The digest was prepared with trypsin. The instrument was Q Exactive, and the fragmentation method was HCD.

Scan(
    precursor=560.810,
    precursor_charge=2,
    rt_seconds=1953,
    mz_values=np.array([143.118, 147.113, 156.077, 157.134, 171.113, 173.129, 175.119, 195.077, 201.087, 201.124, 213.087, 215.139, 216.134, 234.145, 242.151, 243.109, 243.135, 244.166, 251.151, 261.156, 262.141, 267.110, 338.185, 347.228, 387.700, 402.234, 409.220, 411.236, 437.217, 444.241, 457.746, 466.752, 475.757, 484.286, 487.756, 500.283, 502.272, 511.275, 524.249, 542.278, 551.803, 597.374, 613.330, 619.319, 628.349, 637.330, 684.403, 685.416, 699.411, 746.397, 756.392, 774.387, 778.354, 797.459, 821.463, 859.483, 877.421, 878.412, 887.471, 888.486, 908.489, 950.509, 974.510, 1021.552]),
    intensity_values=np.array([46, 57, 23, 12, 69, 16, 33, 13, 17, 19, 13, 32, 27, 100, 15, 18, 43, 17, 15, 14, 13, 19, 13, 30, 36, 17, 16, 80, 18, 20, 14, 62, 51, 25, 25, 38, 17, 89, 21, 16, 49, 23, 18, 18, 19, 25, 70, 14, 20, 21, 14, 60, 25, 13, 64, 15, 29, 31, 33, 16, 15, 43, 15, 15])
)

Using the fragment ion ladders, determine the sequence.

The precursor sits at m/z 560.810 with charge 2+, so the neutral mass is 1119.605 Da.

y ions read from the C-terminal end; the starting point is water plus a proton (19.018):
y1 147.113: +128.095 = K
y2 234.145: +87.032 = S
y3 347.228: +113.083 = L/I
y4 484.286: +137.058 = H
y5 597.374: +113.088 = L/I
y6 684.403: +87.029 = S
y7 821.463: +137.060 = H
y8 950.509: +129.046 = E
y9 1021.552: +71.043 = A
Subtracting the last y ion from MH+: 99.06 = V

b ladder as read from the N-terminus, with a proton (1.007) as the base:
b2 171.113: +170.106 = a gap consistent with A + V, or G + L/I
b4 437.217: +266.104 = a gap consistent with E + H
b5 524.249: +87.032 = S
b6 637.330: +113.081 = L/I
b7 774.387: +137.057 = H
b8 887.471: +113.084 = L/I
b9 974.510: +87.039 = S
Delta mass, final b ion to full peptide (MH+ minus water): 128.09 = K

The matching peptide is VAEHSLHLSK; 1119.604 Da is its calculated mass. The steps do not tell L from I, so the letters chosen there are not shown by the ladders.

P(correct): 0.99
Fragment annotation: 143.118 (a2); 147.113 (y1); 171.113 (b2); 173.129 (int SL-28); 201.087 (int AE); 201.124 (int SL); 216.134 (y2-18); 234.145 (y2); 251.151 (int LH); 267.110 (int EH); 338.185 (int HSL); 347.228 (y3); 387.700 (b7^2+); 402.234 (y7-18^2+); 409.220 (a4); 411.236 (y7^2+); 437.217 (b4); 444.241 (b8^2+); 466.752 (y8-18^2+); 475.757 (y8^2+); 484.286 (y4); 487.756 (b9^2+); 502.272 (y9-18^2+); 511.275 (y9^2+); 524.249 (b5); 551.803 (prec-18^2+); 597.374 (y5); 619.319 (b6-18); 637.330 (b6); 684.403 (y6); 746.397 (a7); 756.392 (b7-18); 774.387 (b7); 821.463 (y7); 859.483 (a8); 887.471 (b8); 950.509 (y8); 974.510 (b9); 1021.552 (y9)